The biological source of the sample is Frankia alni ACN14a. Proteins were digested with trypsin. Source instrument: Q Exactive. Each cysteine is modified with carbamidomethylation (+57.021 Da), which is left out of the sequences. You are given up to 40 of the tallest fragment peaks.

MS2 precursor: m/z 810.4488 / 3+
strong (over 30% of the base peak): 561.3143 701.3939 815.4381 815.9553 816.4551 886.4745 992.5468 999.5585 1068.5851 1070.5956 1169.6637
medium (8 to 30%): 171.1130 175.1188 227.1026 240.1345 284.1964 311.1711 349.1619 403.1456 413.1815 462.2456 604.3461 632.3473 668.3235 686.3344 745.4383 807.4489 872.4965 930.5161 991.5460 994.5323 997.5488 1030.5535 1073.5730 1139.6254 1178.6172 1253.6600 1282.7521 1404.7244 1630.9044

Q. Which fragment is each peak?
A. y1+ +R = 175.1188, y6+ = 604.3461, y7+ +P = 701.3939, y8+ +N = 815.4381, y9+ +A = 886.4745, y10+ +L = 999.5585, y11+ +A = 1070.5956, y12+ +V = 1169.6637, y13+ +L = 1282.7521, y17+ = 1630.9044, y17++ = 815.9553, y18++ +I = 872.4965, y20++ +DE = 994.5323, y22++ +SA = 1073.5730, b2+ +LG = 171.1130, b3+ +L = 284.1964, b7+ = 686.3344, y17-NH3++ = 807.4489, b7-H2O+ = 668.3235, internal PGGH = 349.1619, internal SADE = 403.1456, internal PGGHL = 462.2456, internal PGGHLV = 561.3143, y17++ iso1 = 816.4551

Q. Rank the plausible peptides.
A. LGLSADEIPGGHLVALANPSAVTAR, 90%
Probable second peptide in the scan: APAENAAGTYAFLLGR/2 at m/z 811.42, with b3+ = 240.1345, y9+ = 997.5488, y10+ = 1068.5851, y11+ = 1139.6254, y12+ = 1253.6600